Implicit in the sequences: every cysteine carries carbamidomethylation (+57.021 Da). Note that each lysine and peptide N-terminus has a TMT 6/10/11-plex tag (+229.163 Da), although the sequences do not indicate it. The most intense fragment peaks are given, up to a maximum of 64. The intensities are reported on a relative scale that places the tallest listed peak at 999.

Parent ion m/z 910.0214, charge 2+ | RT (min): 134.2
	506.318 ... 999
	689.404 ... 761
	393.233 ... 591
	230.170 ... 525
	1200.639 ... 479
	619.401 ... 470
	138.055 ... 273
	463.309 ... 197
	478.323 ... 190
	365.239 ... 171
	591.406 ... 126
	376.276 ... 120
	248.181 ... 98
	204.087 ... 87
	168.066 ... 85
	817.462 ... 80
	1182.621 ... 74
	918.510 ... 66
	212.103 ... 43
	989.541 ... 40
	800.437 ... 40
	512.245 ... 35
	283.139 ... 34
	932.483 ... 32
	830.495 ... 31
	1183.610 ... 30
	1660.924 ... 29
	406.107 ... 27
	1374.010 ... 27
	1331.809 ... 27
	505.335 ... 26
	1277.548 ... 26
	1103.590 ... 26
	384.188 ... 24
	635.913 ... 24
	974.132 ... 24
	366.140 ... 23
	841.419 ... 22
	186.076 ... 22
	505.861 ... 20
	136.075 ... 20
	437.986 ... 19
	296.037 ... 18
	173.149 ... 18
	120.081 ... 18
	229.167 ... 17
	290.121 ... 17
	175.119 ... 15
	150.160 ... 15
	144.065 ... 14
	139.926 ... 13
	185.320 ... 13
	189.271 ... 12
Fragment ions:
376.276 → y1 +K
463.309 → y2 +S
689.404 → y4 +PE
817.462 → y5 +Q
918.510 → y6 +T
989.541 → y7 +A
1103.590 → y8 +N
1200.639 → y9 +P
393.233 → b1 +Y
506.318 → b2 +L
619.401 → b3 +I
830.495 → b5 +PN
800.437 → y5-NH3
1182.621 → y9-H2O
1183.610 → y9-NH3
365.239 → a1
478.323 → a2
591.406 → a3
212.103 → int(PN)
283.139 → int(PNA)
384.188 → int(PNAT)
512.245 → int(PNATQ)
136.075 → Y immonium
230.170 → cleaved tag
Proposed peptide: YLIPNATQPESK
Posterior probability: 99%
Calculated monoisotopic mass: 1818.0293 Da | Precursor error: -0.6 ppm | Share of listed intensity explained: 83% | Bond coverage: 10 of 11 | Protein: 14-3-3 protein beta/alpha (YWHAB, P31946) | Position in protein: 106-117 | Observed mass: 1818.028 Da | Order not shown by the fragments: P9-E10

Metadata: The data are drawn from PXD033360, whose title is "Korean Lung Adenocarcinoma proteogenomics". Sample source (organism): Homo sapiens. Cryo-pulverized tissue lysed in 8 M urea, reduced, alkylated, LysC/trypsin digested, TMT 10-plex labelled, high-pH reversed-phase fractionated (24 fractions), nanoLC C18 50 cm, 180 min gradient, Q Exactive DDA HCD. Experimental condition: material: lung tissue; clinical group: never-smoker lung adenocarcinoma without EGFR or ALK alteration; extract: tryptic peptides, high-pH reversed-phase fraction, global proteome; fraction: 4. Proteins were proteolysed with trypsin. Fragmentation: HCD; instrument: Q Exactive.